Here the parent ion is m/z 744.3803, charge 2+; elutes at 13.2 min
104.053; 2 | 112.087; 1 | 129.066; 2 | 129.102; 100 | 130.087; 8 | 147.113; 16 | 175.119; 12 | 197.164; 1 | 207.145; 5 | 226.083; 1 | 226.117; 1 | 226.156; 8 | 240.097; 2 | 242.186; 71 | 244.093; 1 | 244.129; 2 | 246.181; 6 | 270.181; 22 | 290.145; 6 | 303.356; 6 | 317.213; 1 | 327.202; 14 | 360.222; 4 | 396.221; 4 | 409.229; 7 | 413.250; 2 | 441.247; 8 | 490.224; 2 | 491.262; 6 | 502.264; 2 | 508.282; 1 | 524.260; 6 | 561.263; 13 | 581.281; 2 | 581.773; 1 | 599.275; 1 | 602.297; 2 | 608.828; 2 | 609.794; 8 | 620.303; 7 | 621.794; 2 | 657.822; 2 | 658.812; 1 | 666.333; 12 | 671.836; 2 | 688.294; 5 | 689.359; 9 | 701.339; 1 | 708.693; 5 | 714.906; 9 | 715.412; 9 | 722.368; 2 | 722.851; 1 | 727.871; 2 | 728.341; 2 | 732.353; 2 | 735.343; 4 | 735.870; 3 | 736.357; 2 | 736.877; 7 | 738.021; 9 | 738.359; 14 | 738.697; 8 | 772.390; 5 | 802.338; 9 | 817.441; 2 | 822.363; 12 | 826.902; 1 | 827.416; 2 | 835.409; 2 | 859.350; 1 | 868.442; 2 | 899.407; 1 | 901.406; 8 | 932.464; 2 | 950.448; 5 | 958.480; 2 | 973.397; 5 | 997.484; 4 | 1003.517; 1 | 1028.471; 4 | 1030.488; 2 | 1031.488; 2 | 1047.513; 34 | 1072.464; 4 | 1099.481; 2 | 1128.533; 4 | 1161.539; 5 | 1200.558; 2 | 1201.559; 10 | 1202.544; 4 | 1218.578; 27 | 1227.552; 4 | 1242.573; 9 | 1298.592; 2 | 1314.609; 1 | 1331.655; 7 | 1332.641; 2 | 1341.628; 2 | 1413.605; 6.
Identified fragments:
ion	m/z
y1	147.113
y2	246.181
y3	360.222
y4	491.262
y5	620.303
y6	735.343
y7	822.363
y8	950.448
y9	1047.513
y9++	524.260
y10	1161.539
y10++	581.281
y11	1218.578
y11++	609.794
y12	1331.655
y12++	666.333
b2	270.181
b3	327.202
b4	441.247
b8	868.442
b9	997.484
b10	1128.533
b11	1242.573
b11++	621.794
b12	1341.628
y1-NH3	130.087
y5-H2O	602.297
y8-H2O	932.464
y9-NH3	1030.488
y11-H2O	1200.558
y11-NH3	1201.559
y12-NH3++	657.822
a1	129.102
a2	242.186
a4	413.250
parent-NH3++	735.870
int. PK	226.156
int. PKSDEM	688.294
imm. M	104.053
y9-NH3 M+1	1031.488
Plausible peptides:
  [+57.0215]-VLGNPKSDEMNVK (80%)
Precursor neutral mass: 1486.746 Da

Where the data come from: Sample species: Homo sapiens. Sample conditions: material: cell-derived xenograft tumor; extract: HA-agarose immunoprecipitate, tryptic digest. The digesting enzyme was trypsin. Run on Q Exactive HF, fragmented with HCD.